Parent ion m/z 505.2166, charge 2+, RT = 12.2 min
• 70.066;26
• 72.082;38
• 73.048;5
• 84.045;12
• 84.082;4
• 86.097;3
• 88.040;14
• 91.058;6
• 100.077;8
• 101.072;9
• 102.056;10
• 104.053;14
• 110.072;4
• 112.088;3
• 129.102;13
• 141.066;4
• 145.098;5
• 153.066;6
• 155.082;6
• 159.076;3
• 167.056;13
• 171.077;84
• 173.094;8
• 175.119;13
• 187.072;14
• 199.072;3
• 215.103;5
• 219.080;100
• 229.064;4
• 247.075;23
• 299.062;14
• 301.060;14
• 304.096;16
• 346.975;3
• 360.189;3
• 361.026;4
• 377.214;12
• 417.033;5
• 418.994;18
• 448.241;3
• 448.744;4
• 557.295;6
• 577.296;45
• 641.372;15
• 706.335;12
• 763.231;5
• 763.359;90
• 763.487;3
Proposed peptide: DMGEAETTR
Conf.: 0.99
Mods: none
Elemental formula: C38H64N12O18S
Calculated monoisotopic mass: 1008.4182 Da
Error: +0.4 ppm
Taxon: Paracoccus denitrificans
Observed mass: 1008.419 Da
Peak annotations: 175.119: y1, 377.214: y3, 577.296: y5, 706.335: y6, 763.359: y7, 247.075: b2, 304.096: b3, 360.189: y3-NH3, 229.064: b2-H2O, 88.040: a1, 219.080: a2, 159.076: GE-CO internal, 187.072: GE internal, 84.045: E-H2O immonium, 102.056: E immonium, 104.053: M immonium, 112.088: R-NH3 immonium

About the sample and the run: The sample is from Paracoccus denitrificans PD1222. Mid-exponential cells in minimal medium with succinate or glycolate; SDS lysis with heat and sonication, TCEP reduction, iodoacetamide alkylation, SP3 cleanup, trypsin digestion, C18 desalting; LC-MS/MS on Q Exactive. Conditions of this sample: strain: PD1222; material: cells; time: mid-exponential phase; extract: SDS lysate, tryptic peptides (SP3). Protease used: trypsin. Measurements were performed with Q Exactive as the instrument.